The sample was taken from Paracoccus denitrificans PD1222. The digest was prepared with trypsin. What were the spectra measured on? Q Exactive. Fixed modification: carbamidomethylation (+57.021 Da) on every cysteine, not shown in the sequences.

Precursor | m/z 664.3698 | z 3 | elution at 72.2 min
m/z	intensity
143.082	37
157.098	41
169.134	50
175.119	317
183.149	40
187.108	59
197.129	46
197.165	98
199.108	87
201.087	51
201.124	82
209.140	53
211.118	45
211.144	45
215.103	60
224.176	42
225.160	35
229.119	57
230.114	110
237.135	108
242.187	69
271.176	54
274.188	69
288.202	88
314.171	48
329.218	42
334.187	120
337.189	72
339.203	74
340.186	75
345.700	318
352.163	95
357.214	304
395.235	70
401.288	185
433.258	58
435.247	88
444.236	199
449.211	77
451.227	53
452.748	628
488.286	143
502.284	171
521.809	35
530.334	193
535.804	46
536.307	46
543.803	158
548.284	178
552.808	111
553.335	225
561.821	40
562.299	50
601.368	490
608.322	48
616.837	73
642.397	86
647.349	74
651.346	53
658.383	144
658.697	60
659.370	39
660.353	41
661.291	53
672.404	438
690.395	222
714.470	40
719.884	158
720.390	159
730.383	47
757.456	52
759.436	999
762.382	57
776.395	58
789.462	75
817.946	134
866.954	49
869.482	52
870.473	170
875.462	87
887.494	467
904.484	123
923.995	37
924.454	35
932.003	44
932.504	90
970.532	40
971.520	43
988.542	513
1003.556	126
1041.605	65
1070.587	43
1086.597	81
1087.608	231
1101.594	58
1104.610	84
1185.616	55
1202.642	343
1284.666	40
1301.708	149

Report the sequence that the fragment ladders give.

Precursor (3+) at m/z 664.3698: neutral mass 1990.088 Da.

y fragments, read from the C-terminus, starting with one water and one proton (19.018):
y1 175.119: +156.101 = R
y2 288.202: +113.083 = L/I
y3 401.288: +113.086 = L/I
y4 530.334: +129.046 = E
y5 601.368: +71.034 = A
y6 672.404: +71.036 = A
y7 759.436: +87.032 = S
y8 887.494: +128.058 = Q
y9 988.542: +101.048 = T
y10 1087.608: +99.066 = V
y11 1202.642: +115.034 = D
y12 1301.708: +99.066 = V
Spacing between the final y ion and MH+: 689.39 = a gap that this step does not resolve

b fragments, read from the N-terminus, starting with one proton (1.007):
b2 242.187: +241.180 = possibly K + L/I (order not shown)
b3 357.214: +115.027 = D
b5 553.335: +196.121 = possibly P + V (order not shown)
b6 690.395: +137.060 = H
b7 789.462: +99.067 = V
b8 904.484: +115.022 = D
b9 1003.556: +99.072 = V
b10 1104.610: +101.054 = T

That gives [gap 241.180]D[gap 196.121]HVDVTQSAAELLR; these steps do not settle the rest. L stands for leucine or isoleucine, which have the same mass.

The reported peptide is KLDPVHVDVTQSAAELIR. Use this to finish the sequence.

241.180 = KL (calculated 241.179)
196.121 = PV (calculated 196.121)
Whole peptide: calculated 1990.085 Da, measured 1990.088.

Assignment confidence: almost certain, 99%
Identified fragments: y7 = 759.44, b8^2 = 452.75, y9 = 988.54, y5 = 601.37, y8 = 887.49, y6 = 672.40, y11 = 1202.64, b6^2 = 345.70, y1 = 175.12, b3 = 357.21, y10 = 1087.61, b5 = 553.34, b6 = 690.40, b8-NH3^2 = 444.24, y4 = 530.33, y3 = 401.29, int PVHVD = 548.28, b9^2 = 502.28, y8-NH3 = 870.47, y13^2 iso1 = 720.39, b10-H2O^2 = 543.80, y13^2 = 719.88, y12 = 1301.71, y15^2 = 817.95, b9 = 1003.56, b8 = 904.48, int PVH = 334.19, b10^2 = 552.81, int TQ = 230.11, int VH = 237.14, int HVD = 352.16, y17^2 iso1 = 932.50, y2 = 288.20, y8-H2O^2 = 435.25, y16^2 = 875.46, b10 = 1104.61, int VT = 201.12, b10-H2O = 1086.60, int DPVH = 449.21, b3-NH3 = 340.19, b7 = 789.46, b3-H2O = 339.20, int PVHVDV = 647.35, b11^2 = 616.84, b6-NH3^2 = 337.19, b7^2 = 395.24, b2 = 242.19, int VD = 215.10, precursor-NH3^3 = 658.70, int VD-CO = 187.11, int PVHV = 433.26, int LD = 229.12, y11-NH3 = 1185.62, y2-NH3 = 271.18, int VH-CO = 209.14, int VHVD = 451.23, y8-H2O = 869.48, int AE = 201.09, int PV-CO = 169.13, y16-NH3^2 = 866.95, b11-NH3^2 = 608.32, int VDV = 314.17, int PV = 197.13, b5-NH3 = 536.31, y17^2 = 932.00, y10-NH3 = 1070.59, y9-NH3 = 971.52, a3 = 329.22, b2-H2O = 224.18, b12^2 = 660.35, y9-H2O = 970.53, int AA = 143.08, b2-NH3 = 225.16